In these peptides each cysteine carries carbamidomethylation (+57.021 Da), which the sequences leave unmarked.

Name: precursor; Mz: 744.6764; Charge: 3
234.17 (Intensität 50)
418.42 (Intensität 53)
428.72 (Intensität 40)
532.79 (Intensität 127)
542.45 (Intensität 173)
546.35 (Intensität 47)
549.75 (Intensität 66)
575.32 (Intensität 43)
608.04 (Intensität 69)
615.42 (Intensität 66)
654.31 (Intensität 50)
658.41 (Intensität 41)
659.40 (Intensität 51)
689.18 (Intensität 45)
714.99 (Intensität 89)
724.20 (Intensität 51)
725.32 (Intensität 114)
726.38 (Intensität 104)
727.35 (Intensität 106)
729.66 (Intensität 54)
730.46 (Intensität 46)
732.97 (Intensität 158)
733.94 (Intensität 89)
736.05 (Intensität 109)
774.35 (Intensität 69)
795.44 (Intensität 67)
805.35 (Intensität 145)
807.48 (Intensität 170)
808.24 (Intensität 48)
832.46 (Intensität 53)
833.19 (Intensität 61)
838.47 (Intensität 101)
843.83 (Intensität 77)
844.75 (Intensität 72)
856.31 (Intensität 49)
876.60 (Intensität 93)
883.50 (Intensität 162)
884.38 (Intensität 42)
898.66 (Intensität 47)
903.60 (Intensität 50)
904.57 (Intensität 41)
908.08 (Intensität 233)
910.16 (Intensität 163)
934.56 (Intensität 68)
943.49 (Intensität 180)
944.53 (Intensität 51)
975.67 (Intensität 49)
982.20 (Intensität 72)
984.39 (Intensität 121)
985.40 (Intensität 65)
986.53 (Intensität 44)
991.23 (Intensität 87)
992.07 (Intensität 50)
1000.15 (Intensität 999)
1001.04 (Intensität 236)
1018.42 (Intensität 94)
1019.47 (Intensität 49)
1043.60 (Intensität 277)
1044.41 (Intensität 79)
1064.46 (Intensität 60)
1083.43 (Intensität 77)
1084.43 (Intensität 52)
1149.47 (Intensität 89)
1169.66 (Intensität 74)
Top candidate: HTEEEVMQVMDEDLQALSK
Conf.: almost certain
Elemental formula: C92H150N24O36S2; Calculated mass: 2231.0086 Da; Bonds covered: 13 of 18; Organism: Magallana gigas
Fragment assignments: 234.17 is y2 | 418.42 is y4 | 428.72 is b7^2 | 542.45 is b9^2 | 546.35 is y5 | 575.32 is y10^2 | 659.40 is y6 | 725.32 is b6 | 774.35 is y7 | 843.83 is b14^2 | 856.31 is b7 | 903.60 is y8 | 908.08 is b15^2 | 943.49 is b16^2 | 984.39 is b8 | 985.40 is b8 M+1 | 1000.15 is b17^2 | 1018.42 is y9 | 1019.47 is y9 M+1 | 1043.60 is b18^2 | 1083.43 is b9 | 1084.43 is b9 M+1 | 1149.47 is y10

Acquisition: The sample comes from Magallana gigas. Experimental condition: material: gill mitochondria; extract: phosphoprotein-enriched mitochondrial proteins. The sample was digested using trypsin. Fragment tolerance: 0.5 m/z.